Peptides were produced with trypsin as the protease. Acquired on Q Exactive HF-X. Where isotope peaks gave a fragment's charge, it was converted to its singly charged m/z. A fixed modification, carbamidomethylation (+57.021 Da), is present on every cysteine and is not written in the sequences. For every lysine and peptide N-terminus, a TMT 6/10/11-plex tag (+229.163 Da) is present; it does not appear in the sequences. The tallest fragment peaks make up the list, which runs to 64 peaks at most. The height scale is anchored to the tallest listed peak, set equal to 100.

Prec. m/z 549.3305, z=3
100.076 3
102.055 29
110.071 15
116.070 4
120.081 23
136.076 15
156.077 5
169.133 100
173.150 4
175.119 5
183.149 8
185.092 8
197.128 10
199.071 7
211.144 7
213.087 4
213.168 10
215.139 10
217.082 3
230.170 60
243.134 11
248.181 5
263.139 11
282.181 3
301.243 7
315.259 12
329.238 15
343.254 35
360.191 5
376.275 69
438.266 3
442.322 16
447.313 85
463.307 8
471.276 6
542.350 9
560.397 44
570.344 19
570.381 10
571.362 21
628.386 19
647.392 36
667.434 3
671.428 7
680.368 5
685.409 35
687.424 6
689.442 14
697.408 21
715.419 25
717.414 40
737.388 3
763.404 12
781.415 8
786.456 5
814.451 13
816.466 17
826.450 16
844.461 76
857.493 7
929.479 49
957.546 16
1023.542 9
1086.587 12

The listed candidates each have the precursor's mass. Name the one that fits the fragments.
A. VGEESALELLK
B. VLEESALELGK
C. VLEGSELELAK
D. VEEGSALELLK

The answer is C. In terms of matched b and y ions, the counts are 2 for A, 4 for B, 12 for C and 2 for D.

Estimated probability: 0.99
Peaks accounted for: 102.055 = imm. E, 230.170 = whole tag, 301.243 = a1, 329.238 = b1, 376.275 = y1, 442.322 = b2, 447.313 = y2, 560.397 = y3, 571.362 = b3, 628.386 = b4, 671.428 = y4-H2O, 687.424 = a5, 689.442 = y4, 697.408 = b5-H2O, 715.419 = b5, 816.466 = a6, 826.450 = b6-H2O, 844.461 = b6, 957.546 = b7, 1086.587 = b8